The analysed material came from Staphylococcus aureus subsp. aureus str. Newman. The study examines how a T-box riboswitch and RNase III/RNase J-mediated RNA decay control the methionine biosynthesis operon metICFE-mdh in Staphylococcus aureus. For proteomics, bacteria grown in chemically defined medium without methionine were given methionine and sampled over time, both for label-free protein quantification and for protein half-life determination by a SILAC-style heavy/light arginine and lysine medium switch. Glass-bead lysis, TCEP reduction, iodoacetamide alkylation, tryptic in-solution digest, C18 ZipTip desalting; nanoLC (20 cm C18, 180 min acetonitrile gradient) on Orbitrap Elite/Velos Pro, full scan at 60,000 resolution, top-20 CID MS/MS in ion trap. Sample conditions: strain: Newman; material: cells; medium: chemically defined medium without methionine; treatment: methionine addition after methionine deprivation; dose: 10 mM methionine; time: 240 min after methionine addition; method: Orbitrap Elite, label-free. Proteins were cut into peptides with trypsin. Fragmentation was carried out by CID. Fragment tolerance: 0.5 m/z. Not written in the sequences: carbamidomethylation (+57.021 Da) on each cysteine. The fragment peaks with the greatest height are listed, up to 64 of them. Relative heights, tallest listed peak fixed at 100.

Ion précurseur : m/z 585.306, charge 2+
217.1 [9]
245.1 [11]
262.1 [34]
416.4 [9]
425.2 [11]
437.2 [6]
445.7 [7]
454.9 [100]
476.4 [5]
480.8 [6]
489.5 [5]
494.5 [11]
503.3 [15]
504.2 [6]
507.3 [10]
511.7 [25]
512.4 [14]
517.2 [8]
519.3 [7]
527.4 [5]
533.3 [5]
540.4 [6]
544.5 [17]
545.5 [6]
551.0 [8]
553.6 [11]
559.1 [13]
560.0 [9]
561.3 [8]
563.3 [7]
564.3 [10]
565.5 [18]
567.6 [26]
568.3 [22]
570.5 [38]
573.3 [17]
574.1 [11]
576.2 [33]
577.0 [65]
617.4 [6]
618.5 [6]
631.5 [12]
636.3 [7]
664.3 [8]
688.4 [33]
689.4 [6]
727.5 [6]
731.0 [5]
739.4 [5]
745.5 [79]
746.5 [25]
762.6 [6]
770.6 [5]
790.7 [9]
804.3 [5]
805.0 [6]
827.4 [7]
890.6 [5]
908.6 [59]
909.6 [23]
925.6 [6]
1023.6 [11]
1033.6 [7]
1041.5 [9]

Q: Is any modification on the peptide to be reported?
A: No modification to report.

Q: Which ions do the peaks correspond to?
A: 416.4 = y3, 544.5 = y5, 631.5 = y6, 688.4 = y7, 745.5 = y8, 908.6 = y9, 454.9 = y9^2, 511.7 = y10^2, 262.1 = b2, 425.2 = b3, 1023.6 = b10, 527.4 = y5-17, 727.5 = y8-18, 890.6 = y9-18, 245.1 = b2-17, 576.2 = precursor-18^2, 545.5 = y5 isotope, 689.4 = y7 isotope, 746.5 = y8 isotope, 909.6 = y9 isotope

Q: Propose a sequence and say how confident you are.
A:
  FNYGGSGALRK (confidence 99%)

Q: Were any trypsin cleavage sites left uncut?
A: 1 found, after R10.

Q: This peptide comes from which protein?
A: Molybdenum ABC transporter, periplasmic molybdate-binding protein (modA, A0A0H3K9Z9), residues 72 to 82.

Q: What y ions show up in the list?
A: y3, y5, y6, y7, y8, y9 and y10.

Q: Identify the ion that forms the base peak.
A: It is y9^2 at m/z 454.9: the last 9 residues (YGGSGALRK), charge 2+.